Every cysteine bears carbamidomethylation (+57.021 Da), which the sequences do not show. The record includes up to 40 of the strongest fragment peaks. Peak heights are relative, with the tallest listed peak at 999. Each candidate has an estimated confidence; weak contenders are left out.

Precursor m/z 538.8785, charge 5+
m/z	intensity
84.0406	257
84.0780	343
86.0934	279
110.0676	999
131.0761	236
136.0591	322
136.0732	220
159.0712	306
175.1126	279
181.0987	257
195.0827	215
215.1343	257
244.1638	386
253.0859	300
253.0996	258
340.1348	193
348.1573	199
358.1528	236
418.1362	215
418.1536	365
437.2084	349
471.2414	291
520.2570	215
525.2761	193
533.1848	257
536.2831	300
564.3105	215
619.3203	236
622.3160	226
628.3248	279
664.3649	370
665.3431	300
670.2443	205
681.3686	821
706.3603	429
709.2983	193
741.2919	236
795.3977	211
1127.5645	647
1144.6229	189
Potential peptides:
  RGVRPDMVTDQTSAHDPLHGYLPK, probability 60%
  another sequence or form, probability 40%
Labelled peaks: y_2 244.16, b_6 681.37, b_10 1127.56, b_11++ 628.32, b_6-NH3 664.36, b_7-NH3 795.40, b_11-H2O++ 619.32, internal-HGY 358.15, Imm-Y 136.07

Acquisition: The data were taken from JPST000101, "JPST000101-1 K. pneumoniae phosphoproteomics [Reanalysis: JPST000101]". In terms of species, the sample is from Klebsiella pneumoniae. The sample: extract: phosphopeptide enrichment. Protease for the digest: trypsin. Data were collected on TripleTOF 5600.